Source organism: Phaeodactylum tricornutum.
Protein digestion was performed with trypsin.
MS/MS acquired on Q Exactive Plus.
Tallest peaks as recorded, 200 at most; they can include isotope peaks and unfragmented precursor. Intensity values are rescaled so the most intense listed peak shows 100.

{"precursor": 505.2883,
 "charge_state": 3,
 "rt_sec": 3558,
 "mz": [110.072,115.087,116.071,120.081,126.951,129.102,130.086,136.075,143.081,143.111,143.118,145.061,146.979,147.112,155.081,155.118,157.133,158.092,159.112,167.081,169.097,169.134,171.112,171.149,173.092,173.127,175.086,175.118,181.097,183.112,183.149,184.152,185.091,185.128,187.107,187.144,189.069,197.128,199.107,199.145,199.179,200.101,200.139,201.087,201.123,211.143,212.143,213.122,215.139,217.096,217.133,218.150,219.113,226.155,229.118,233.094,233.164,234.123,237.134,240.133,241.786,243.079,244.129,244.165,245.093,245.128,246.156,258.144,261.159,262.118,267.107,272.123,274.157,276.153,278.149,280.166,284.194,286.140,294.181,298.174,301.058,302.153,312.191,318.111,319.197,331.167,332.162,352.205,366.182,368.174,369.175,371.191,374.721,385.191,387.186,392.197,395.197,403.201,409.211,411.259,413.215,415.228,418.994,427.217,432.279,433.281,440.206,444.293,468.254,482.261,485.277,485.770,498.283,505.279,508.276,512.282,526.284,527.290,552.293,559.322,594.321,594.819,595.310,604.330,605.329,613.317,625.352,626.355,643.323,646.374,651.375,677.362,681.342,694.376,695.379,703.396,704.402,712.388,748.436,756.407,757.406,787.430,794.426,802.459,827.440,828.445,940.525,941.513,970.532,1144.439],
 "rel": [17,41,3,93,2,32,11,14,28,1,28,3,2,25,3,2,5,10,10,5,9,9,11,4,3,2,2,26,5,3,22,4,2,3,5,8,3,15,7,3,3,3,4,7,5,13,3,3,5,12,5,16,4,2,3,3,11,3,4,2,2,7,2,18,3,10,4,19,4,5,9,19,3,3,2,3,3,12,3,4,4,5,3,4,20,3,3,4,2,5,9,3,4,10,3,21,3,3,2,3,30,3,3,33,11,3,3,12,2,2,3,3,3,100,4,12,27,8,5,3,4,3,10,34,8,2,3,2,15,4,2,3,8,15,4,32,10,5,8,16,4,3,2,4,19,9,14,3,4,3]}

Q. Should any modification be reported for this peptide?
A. Yep: carbamidomethylation on D10.

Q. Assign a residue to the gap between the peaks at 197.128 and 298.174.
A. Observed 101.046, residue mass 101.048, matched to threonine (T).

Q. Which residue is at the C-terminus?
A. Lysine, K.

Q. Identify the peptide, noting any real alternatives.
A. VPTIDVSVVD[Carbamidomethyl]LTAK
Confidence in the match: 90%

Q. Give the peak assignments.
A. 129.102 [y1-H2O], 130.086 [y1-NH3], 147.112 [y1], 169.134 [a2], 197.128 [b2], 200.139 [y2-H2O], 201.123 [y2-NH3], 218.150 [y2], 280.166 [b3-H2O], 294.181 [internal PTI-H2O], 298.174 [b3], 312.191 [internal PTI], 319.197 [y3], 352.205 [y6²⁺], 369.175 [internal D[Carbamidomethyl]LT-H2O], 371.191 [internal VVD[Carbamidomethyl]], 387.186 [internal D[Carbamidomethyl]LT], 411.259 [b4], 427.217 [internal PTID], 432.279 [y4], 433.281 [y4 iso1], 508.276 [b5-H2O], 526.284 [b5], 527.290 [b5 iso1], 552.293 [y10²⁺], 604.330 [y5], 605.329 [y5 iso1], 613.317 [internal PTIDVS], 625.352 [b6], 626.355 [b6 iso1], 694.376 [b7-H2O], 695.379 [b7-H2O iso1], 703.396 [y6], 704.402 [y6 iso1], 712.388 [b7], 802.459 [y7]

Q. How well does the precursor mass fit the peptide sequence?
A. The error is +2.1 ppm relative to the theoretical m/z of 505.2873.

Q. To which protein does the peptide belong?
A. Glyceraldehyde-3-phosphate dehydrogenase (GapC1, Q9M7R4), residues 274 to 287.

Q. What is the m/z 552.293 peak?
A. m/z 552.293 is due to y10²⁺, that is, the last 10 residues (DVSVVDLTAK), charge 2+.

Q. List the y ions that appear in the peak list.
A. y1, y2, y3, y4, y5, y6, y7 and y10.